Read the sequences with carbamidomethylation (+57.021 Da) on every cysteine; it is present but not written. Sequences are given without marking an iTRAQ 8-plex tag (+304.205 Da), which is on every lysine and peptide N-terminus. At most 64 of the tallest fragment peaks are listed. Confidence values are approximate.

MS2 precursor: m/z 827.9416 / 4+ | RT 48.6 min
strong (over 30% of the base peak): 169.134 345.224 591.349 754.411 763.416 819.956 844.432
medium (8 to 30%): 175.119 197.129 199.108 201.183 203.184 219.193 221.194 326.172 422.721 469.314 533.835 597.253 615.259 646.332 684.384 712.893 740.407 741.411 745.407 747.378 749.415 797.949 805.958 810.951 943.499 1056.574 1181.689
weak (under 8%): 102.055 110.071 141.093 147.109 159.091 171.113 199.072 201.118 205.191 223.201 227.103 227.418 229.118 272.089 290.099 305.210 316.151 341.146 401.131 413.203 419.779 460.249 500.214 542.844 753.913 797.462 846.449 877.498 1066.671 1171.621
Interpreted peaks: 102.055 is E immonium, 159.091 is W immonium, 169.134 is int. PV-CO, 171.113 is int. GI, 175.119 is y1, 197.129 is int. PV, 199.108 is int. PT, 229.118 is int. VE, 272.089 is int. SSD-H2O, 290.099 is int. SSD, 305.210 is intact tag, 316.151 is int. VES, 326.172 is int. PVE, 345.224 is y3, 413.203 is int. PVES, 419.779 is b2 2+, 422.721 is y7 2+, 460.249 is y4, 469.314 is b3 2+, 500.214 is int. PTWD, 533.835 is b4 2+, 591.349 is b5 2+, 615.259 is int. PVESSD, 646.332 is y5, 684.384 is b7 2+, 712.893 is b8 2+, 747.378 is y6, 754.411 is b9-H2O 2+, 763.416 is b9 2+, 810.951 is b10-H2O 2+, 819.956 is b10 2+, 844.432 is y7, 943.499 is y8, 1056.574 is y9, 1066.671 is b4, 1171.621 is y10, 1181.689 is b5
Interpretation: TKVEN(+0.98)GEGTIPVESSDIVPTWDGIR, 0.99
Share of listed intensity explained: 77%
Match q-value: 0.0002
Residues whose order the peaks leave open: T1-K2, G6-E7, P11-S15, G23-I24

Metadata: The origin of the sample is Capra hircus. Conditions of this sample: strain: Anhui white goat; material: ovary; itraq mix: prepubertal and pubertal ovaries. Enzyme used for proteolysis: trypsin. The data come from Q Exactive HF.